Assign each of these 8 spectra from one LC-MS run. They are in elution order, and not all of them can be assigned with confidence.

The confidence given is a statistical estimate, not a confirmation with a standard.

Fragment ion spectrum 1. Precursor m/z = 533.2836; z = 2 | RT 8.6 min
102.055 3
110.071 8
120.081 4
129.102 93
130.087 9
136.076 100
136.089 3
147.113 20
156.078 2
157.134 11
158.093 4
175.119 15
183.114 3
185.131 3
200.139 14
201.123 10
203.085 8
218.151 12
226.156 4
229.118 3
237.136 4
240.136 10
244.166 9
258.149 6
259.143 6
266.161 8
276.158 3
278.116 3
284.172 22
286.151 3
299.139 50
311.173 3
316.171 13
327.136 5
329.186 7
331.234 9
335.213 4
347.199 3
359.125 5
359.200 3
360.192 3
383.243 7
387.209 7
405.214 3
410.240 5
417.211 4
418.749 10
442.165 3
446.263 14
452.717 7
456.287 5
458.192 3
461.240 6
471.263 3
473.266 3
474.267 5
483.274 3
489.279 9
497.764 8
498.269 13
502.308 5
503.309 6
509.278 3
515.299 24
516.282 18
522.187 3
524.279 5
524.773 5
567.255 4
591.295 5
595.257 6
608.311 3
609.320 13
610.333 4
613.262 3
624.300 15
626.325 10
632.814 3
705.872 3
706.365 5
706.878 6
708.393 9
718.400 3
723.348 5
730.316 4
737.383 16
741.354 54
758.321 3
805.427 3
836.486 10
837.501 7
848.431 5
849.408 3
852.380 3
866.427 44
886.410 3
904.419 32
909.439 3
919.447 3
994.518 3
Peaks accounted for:
  136.076 Imm-Y
  129.102 y1-H2O
  866.427 y7
  147.113 y1
  737.383 y6
  624.300 y5
  200.139 b2
  130.087 y1-NH3
  497.764 y8++
  329.186 b3
  258.149 y2-H2O
  461.240 y4
  524.279 p-H2O++
  524.773 p-NH3++
  848.431 y7-H2O
  311.173 b3-H2O
  360.192 b6++
  276.158 y2
  183.114 b2-NH3
  347.199 y3
  102.055 Imm-E
  849.408 y7-NH3
  994.518 y8
  919.447 b8
Assignment: AKELYNAEK
Match confidence: 99%
PTMs: none
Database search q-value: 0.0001
Apparently also in the isolation window: YYDQDVHK [z=2] - y2 284.172, b2 327.136, y3 383.243, b3 442.165, y4 498.269, y5 626.325, y6 741.354, y7 904.419

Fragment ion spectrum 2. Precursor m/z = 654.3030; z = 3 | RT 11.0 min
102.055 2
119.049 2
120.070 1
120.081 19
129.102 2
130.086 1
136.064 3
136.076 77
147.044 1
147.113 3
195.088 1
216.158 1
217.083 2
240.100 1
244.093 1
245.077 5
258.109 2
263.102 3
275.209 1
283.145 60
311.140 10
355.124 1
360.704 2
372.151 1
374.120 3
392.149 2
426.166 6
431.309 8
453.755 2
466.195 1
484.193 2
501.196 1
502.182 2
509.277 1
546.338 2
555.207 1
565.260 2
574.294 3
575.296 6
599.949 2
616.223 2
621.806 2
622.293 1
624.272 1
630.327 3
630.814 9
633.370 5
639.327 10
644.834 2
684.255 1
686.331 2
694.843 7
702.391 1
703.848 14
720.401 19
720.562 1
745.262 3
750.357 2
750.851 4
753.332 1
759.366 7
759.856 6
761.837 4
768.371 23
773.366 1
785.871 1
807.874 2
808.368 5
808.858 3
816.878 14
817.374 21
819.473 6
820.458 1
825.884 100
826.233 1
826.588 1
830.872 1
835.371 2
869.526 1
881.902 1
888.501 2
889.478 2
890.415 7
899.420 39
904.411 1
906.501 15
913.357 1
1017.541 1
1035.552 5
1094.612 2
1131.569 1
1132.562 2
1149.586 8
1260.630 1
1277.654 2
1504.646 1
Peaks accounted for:
  825.884 y14++
  136.076 Imm-Y
  283.145 a2
  899.420 y15++
  768.371 y13++
  817.374 y14-NH3++
  720.401 y6
  120.081 Imm-F
  906.501 y8
  816.878 y14-H2O++
  703.848 y12++
  311.140 b2
  639.327 y11++
  630.814 y11-NH3++
  431.309 y3
  1149.586 y10
  759.366 y13-H2O++
  694.843 y12-H2O++
  890.415 y15-H2O++
  426.166 b3
  759.856 y13-NH3++
  819.473 y7
  575.296 y10++
  1035.552 y9
  633.370 y5
  245.077 int(DE)
  147.113 y1
  374.120 int(DEE)
  630.327 y11-H2O++
  263.102 int(FD)
  102.055 Imm-E
  1132.562 y10-NH3
  129.102 y1-H2O
  360.704 y6++
  258.109 int(EQ)
  546.338 y4
  1277.654 y11
  453.755 y8++
  889.478 y8-NH3
  502.182 int(DEEQ)
  392.149 int(FDE)
  888.501 y8-H2O
  217.083 int(ES)
  599.949 y15+++
  130.086 y1-NH3
  555.207 b4
  1017.541 y9-H2O
  372.151 int(EQN)
  1131.569 y10-H2O
  244.093 int(NE)
  240.100 int(EQ-H2O)
  702.391 y6-H2O
  1260.630 y11-NH3
  275.209 y2
  501.196 int(EEQN)
  216.158 y3++
  684.255 b5
Assignment: YFDEEQNESVSSDRKK
Match confidence: 99%
PTMs: none
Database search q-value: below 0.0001

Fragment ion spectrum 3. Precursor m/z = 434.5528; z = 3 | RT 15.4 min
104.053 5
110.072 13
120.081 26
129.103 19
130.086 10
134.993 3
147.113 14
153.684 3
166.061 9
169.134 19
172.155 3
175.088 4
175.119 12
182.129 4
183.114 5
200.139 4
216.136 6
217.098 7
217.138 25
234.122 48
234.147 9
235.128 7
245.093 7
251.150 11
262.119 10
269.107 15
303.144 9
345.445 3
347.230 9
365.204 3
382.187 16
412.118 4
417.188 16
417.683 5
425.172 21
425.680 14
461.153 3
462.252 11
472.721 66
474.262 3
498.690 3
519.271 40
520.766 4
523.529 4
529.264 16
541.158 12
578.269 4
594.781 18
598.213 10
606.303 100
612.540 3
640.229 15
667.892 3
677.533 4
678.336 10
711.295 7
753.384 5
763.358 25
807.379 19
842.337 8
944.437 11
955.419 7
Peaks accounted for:
  606.303 b5-H2O
  472.721 y8++
  217.138 a2
  129.103 y1-H2O
  807.379 y7
  594.781 y10++
  529.264 y9++
  147.113 y1
  110.072 Imm-H
  251.150 int(IH)
  944.437 y8
  462.252 y4
  678.336 y6
  130.086 y1-NH3
  234.147 y2
  347.230 y3
  955.419 b8
  216.136 y2-H2O
  104.053 Imm-M
  578.269 b10++
  461.153 int(EDTD)
Assignment: IMIHEDTDISK
Match confidence: 99%
PTMs: none
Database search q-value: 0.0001

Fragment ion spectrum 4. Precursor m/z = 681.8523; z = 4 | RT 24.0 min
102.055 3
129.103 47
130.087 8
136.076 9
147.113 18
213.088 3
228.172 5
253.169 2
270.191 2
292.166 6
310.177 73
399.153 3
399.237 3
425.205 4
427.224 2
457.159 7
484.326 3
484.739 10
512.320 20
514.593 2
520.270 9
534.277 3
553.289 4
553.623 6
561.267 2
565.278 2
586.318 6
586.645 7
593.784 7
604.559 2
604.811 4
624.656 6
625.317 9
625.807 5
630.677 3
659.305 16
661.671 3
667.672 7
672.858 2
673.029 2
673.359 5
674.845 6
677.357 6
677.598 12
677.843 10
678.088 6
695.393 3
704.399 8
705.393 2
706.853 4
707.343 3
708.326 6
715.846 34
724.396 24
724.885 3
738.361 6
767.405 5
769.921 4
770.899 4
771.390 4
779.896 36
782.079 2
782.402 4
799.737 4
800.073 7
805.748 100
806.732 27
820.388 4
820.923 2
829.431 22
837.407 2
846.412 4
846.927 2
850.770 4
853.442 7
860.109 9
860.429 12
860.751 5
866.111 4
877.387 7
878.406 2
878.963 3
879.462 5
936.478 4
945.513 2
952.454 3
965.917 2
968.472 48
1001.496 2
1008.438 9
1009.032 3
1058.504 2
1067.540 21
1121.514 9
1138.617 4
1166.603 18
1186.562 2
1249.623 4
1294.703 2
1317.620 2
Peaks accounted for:
  805.748 b21+++
  310.177 y2
  968.472 b8
  129.103 y1-H2O
  779.896 y13++
  715.846 y12++
  724.396 b6
  829.431 y14++
  1067.540 b9
  512.320 b4
  1166.603 b10
  147.113 y1
  659.305 y11++
  677.598 p-NH3++++
  484.739 b8++
  520.270 y13+++
  860.109 b22+++
  136.076 Imm-Y
  130.087 y1-NH3
  704.399 b12++
  457.159 int(PDED)
  593.784 y10++
  853.442 b7
  667.672 y17+++
  738.361 y19+++
  586.318 y15+++
  677.357 p-H2O++++
  292.166 y2-H2O
  708.326 y6
  624.656 y16+++
  553.623 y14+++ isotope
  879.462 y15++ isotope
  673.359 b17+++ isotope
  767.405 b20+++
  228.172 int(VK)
  553.289 y14+++
  936.478 y16++
  1138.617 a10
  769.921 b13++
  770.899 y13-H2O++
  706.853 y12-H2O++
  771.390 y13-NH3++
  425.205 y3
  213.088 int(PD)
  399.153 int(PGED)
  878.963 y15++
  484.326 a4
  534.277 b9++
  1009.032 b17++
  695.393 b12-H2O++
  707.343 y12-NH3++
  102.055 Imm-E
  399.237 b3
  673.029 b17+++
  270.191 b2
  1058.504 y18++
  427.224 b7++
  565.278 y9++
  1294.703 b11
  820.923 y14-NH3++
  1186.562 y10
  1317.620 y11
  253.169 b2-NH3
Assignment: LREIPDEDVVKIMGHRQPGEDYK
Match confidence: 99%
PTMs: none
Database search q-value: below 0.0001

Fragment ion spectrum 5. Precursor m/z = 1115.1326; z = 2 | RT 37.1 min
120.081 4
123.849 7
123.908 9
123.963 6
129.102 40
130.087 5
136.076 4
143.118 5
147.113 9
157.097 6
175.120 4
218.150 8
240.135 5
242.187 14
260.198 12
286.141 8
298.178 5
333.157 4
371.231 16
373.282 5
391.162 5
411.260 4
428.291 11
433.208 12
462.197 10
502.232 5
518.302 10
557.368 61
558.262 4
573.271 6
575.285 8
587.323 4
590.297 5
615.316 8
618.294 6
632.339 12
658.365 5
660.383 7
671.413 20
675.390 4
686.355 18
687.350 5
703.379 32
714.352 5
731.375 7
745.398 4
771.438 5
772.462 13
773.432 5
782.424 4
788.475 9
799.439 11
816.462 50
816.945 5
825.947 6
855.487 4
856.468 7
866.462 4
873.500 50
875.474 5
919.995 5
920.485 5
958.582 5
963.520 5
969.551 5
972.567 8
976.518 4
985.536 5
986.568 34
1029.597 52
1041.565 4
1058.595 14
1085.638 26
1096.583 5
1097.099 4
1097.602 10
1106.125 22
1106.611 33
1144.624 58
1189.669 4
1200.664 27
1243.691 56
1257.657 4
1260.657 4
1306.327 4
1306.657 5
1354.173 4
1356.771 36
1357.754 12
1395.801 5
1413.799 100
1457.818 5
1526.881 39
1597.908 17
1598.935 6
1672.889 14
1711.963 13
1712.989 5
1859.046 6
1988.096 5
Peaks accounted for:
  1413.799 y14
  557.368 y5
  1144.624 y11
  1243.691 y12
  1029.597 y10
  816.462 b7
  129.102 y1-H2O
  1526.881 y15
  1356.771 b13
  986.568 b9
  1106.611 p-NH3++
  703.379 b6
  1200.664 b11
  1085.638 b10
  1106.125 p-H2O++
  671.413 y6
  686.355 b6-NH3
  1597.908 y16
  371.231 b3
  242.187 b2
  1672.889 b16
  1058.595 y20++
  772.462 y7
  1711.963 y17
  632.339 b5
  260.198 y2
  799.439 b7-NH3
  462.197 int(EFNA)
  518.302 b4
  147.113 y1
  615.316 b5-NH3
  972.567 y9
  1859.046 y18
  157.097 int(GV)
  391.162 int(EFN)
  298.178 int(PSL)
  919.995 b18-H2O++
  985.536 b19++
  373.282 y3
  969.551 b9-NH3
  1395.801 y14-H2O
  1988.096 y19
  130.087 y1-NH3
  1457.818 b14
  920.485 b18-NH3++
  120.081 Imm-F
  333.157 int(FNA)
  411.260 int(PSLI)
Assignment: IKEFNALGLVDGVTTNPSLIK
Match confidence: 99%
PTMs: none
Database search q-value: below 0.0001

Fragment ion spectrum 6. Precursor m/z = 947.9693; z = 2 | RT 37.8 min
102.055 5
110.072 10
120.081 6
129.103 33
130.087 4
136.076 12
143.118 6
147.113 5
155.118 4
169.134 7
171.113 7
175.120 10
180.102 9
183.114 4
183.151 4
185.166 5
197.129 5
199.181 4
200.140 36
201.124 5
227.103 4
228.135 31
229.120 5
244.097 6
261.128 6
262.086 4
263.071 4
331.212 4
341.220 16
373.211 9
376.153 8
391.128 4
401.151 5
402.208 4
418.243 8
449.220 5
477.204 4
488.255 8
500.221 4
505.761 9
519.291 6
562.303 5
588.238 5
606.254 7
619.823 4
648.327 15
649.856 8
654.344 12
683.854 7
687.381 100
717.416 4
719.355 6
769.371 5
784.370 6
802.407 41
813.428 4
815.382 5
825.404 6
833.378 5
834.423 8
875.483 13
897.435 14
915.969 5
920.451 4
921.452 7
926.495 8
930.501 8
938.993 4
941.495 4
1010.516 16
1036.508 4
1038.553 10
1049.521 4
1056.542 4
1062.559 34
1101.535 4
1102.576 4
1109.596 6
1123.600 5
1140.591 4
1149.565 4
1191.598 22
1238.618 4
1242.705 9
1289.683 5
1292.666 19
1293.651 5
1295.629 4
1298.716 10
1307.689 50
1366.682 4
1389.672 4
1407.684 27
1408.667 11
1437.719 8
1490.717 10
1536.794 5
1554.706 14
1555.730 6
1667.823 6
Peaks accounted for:
  687.381 y7
  802.407 y8
  200.140 a2
  1062.559 y10
  228.135 b2
  1407.684 y13
  1191.598 y11
  1292.666 y12
  341.220 b3
  1554.706 y14
  1490.717 y14-CH4SO
  175.120 y1
  376.153 int(LM(+15.99)D)
  488.255 b4
  418.243 y4
  261.128 int(LM(+15.99))
  120.081 Imm-F
  519.291 y5
  825.404 y15-H2O++
  833.378 b7
  102.055 Imm-E
  915.969 p-CH4SO++
  769.371 b7-CH4SO
  263.071 int(M(+15.99)D)
  331.212 y3
  477.204 int(LM(+15.99)DT)
  1389.672 y13-H2O
Assignment: NILM(+15.99)DTELFDPATSGVR
Match confidence: 50%
Also possible: NLLM(+15.99)DTELFDPATSGVR, 50%

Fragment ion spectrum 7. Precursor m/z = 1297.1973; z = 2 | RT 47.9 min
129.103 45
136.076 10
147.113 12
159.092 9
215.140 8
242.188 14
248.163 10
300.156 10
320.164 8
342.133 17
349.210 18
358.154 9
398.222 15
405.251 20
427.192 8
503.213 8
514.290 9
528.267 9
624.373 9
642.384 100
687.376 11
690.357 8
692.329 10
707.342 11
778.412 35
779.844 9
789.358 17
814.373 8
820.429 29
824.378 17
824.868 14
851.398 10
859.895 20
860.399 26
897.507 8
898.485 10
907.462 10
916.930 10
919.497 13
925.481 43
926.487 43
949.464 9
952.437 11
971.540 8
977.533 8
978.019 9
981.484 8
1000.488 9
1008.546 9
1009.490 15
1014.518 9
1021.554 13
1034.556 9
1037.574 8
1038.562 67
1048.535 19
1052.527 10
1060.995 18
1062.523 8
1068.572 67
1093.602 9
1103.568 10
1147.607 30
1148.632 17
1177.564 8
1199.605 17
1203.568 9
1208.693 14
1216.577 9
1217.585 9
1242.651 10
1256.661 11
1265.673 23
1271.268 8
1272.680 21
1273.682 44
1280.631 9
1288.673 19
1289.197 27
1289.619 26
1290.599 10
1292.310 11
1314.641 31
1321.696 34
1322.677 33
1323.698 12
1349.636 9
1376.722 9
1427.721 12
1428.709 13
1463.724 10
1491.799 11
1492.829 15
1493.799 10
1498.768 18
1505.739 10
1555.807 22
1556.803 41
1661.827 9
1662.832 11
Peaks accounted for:
  1038.562 b9
  926.487 b8 isotope
  925.481 b8
  1556.803 y14 isotope
  778.412 b7
  1321.696 b12
  1147.607 y20++
  820.429 y7
  1555.807 y14
  1272.680 y11
  1288.673 p-NH3++
  398.222 int(LHF)
  1208.693 y11-CH4SO
  1491.799 y14-CH4SO
  692.329 y6
  300.156 b3
  907.462 b8-H2O
  528.267 b5
  949.464 y8
Assignment: EVALDLHFIPADPLLEKLGINM(+15.99)E
Match confidence: 90%
PTMs: oxidation on M22
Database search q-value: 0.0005

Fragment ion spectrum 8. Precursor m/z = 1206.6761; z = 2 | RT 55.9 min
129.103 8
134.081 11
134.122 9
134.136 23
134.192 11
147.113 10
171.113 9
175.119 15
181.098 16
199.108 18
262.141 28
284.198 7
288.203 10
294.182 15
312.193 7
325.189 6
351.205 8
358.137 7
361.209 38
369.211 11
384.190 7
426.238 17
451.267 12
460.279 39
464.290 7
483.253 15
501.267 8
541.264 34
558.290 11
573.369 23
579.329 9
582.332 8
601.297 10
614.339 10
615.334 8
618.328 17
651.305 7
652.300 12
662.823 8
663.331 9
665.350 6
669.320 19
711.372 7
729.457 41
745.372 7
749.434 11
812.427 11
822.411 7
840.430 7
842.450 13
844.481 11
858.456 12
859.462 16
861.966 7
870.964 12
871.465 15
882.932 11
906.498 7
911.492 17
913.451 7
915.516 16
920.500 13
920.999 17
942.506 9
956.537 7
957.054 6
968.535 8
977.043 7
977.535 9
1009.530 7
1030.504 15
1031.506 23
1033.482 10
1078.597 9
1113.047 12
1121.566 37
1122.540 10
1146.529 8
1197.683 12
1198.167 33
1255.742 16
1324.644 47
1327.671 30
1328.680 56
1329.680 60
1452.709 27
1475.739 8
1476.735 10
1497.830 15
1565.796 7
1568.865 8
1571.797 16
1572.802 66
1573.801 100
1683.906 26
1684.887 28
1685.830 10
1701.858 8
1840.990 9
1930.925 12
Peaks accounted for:
  729.457 y7
  460.279 y4
  361.209 y3
  1198.167 p-NH3++
  262.141 y2
  1683.906 b17
  573.369 y5
  911.492 b10-H2O
  920.999 b19++ isotope
  1255.742 y12
  915.516 y9
  483.253 b6-H2O
  871.465 b18++ isotope
  1497.830 b15
  842.450 b17++
  920.500 b19++
  870.964 b18++
  1197.683 p-H2O++
  844.481 y8
  812.427 b9-H2O
  147.113 y1
  968.535 b20-NH3++
  582.332 b7-H2O
  129.103 y1-H2O
  1568.865 b16
  501.267 b6
  956.537 y18++
  384.190 b5-H2O
  861.966 b18-H2O++
  711.372 b8-H2O
  977.043 b20++
Assignment: GTVGSVVETVIDRAIADGVIVVDK
Match confidence: 90%
PTMs: none
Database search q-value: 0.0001

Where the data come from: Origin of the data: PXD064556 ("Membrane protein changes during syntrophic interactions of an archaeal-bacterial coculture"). Species listed for the study: Nitratidesulfovibrio vulgaris str. Hildenborough and Methanococcus maripaludis S2. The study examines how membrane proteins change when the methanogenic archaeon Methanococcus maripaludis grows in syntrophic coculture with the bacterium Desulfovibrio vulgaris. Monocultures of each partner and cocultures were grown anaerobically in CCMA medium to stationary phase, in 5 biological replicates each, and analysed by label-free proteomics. Experimental condition: treatment: monoculture; material: whole cells; medium: CCMA medium, anaerobic, 37 °C; time: stationary phase. The protein sample was treated with trypsin for digestion. Fragment spectra were generated by HCD and measured on Orbitrap Exploris 480.